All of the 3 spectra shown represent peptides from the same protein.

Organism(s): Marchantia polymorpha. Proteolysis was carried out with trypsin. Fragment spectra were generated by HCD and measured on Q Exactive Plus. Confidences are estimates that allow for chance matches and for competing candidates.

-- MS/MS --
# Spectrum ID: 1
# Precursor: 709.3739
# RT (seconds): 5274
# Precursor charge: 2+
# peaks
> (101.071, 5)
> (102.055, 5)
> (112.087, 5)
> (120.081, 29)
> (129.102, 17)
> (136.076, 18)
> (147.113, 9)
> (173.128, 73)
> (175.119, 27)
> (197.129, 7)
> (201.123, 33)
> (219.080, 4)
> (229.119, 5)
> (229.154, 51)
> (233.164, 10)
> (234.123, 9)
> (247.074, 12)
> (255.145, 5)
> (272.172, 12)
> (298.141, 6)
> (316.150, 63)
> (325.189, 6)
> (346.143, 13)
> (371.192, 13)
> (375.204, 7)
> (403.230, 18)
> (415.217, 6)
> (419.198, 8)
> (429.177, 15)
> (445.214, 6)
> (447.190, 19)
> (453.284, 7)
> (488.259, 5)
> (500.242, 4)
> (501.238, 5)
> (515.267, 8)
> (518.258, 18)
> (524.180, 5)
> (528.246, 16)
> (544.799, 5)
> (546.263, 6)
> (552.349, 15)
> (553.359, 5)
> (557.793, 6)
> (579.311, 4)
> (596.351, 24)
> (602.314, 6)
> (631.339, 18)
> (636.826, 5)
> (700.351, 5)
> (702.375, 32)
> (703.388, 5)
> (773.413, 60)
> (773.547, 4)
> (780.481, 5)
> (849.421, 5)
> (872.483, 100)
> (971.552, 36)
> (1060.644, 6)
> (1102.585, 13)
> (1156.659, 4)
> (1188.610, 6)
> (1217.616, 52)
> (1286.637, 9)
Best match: TVDMVVAALDLDR, almost certain
Identified fragments: 112.087 immonium R-NH3, 173.128 a2, 175.119 y1, 201.123 b2, 219.080 internal-DM-CO, 229.119 internal-LD, 247.074 internal-DM, 298.141 b3-H2O, 316.150 b3, 346.143 internal-VDM, 371.192 internal-AALD, 403.230 y3, 419.198 a4, 429.177 b4-H2O, 447.190 b4, 500.242 y4-H2O, 518.258 y4, 528.246 b5-H2O, 546.263 b5, 631.339 y5, 702.375 y6, 773.413 y7, 872.483 y8, 971.552 y9, 1102.585 y10, 1217.616 y11

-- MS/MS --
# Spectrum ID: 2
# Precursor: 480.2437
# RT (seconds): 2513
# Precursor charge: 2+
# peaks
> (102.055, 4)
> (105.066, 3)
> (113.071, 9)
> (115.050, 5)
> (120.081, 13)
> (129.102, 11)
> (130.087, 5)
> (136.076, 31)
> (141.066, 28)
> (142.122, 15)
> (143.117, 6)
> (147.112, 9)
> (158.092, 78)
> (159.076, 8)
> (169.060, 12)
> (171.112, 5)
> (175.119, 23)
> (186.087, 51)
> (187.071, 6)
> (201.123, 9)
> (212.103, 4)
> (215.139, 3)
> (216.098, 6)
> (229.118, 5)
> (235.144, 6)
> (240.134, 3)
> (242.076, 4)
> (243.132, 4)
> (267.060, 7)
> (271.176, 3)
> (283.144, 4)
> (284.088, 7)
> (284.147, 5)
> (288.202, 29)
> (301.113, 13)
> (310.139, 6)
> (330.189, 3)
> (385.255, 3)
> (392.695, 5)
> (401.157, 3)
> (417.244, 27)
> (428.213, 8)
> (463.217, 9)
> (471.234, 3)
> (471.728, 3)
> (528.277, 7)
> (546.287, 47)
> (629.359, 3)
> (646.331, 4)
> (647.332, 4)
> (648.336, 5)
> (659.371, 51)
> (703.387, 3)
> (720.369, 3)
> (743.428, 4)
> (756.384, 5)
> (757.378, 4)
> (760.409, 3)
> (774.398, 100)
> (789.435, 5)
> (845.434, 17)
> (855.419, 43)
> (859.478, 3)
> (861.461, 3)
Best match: NADLEELR, almost certain
Identified fragments: 102.055 immonium E, 158.092 a2, 159.076 internal-AD-CO, 169.060 b2-NH3, 175.119 y1, 186.087 b2, 187.071 internal-AD, 201.123 internal-DL-CO, 215.139 internal-LE-CO, 229.118 internal-DL, 243.132 internal-LE, 271.176 y2-NH3, 284.088 b3-NH3, 288.202 y2, 301.113 b3, 330.189 y5++, 417.244 y3, 471.234 precursor-H2O++, 471.728 precursor-NH3++, 528.277 y4-H2O, 546.287 y4, 659.371 y5, 756.384 y6-H2O, 757.378 y6-NH3, 774.398 y6, 845.434 y7

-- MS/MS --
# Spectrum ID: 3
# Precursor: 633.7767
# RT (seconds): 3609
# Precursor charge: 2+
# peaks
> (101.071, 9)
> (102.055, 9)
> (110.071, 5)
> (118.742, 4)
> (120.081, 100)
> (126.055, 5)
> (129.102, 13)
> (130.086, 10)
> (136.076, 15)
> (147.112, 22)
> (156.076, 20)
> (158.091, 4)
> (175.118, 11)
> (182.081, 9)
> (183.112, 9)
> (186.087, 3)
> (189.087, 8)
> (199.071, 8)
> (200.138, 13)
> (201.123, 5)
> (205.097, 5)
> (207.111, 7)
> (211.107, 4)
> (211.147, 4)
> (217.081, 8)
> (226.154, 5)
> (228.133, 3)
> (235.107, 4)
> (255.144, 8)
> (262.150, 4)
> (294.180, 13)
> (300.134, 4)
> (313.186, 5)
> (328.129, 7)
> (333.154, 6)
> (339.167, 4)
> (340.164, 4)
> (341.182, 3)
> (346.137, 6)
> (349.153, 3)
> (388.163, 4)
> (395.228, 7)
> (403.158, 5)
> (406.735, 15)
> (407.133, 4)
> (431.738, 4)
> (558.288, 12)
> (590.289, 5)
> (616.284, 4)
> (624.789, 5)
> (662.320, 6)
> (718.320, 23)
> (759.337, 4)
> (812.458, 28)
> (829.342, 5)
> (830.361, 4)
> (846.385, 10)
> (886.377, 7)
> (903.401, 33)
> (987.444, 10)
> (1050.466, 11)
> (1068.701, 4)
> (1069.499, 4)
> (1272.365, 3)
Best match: ESFGQC(cam)YTFK, almost certain
Identified fragments: 101.071 immonium Q, 102.055 a1, 120.081 immonium F, 129.102 y1-H2O, 130.086 y1-NH3, 136.076 immonium Y, 147.112 y1, 158.091 internal-GQ-CO, 186.087 internal-GQ, 189.087 a2, 199.071 b2-H2O, 205.097 internal-FG, 207.111 internal-SF-CO, 217.081 b2, 235.107 internal-SF, 294.180 y2, 333.154 internal-FGQ, 346.137 b3-H2O, 395.228 y3, 403.158 b4-H2O, 558.288 y4, 718.320 y5, 846.385 y6, 886.377 y7-NH3, 903.401 y7, 1050.466 y8

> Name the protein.
RAF-like serine/threonine-protein kinase PRAF (PRAF, A0A2R6XIK6).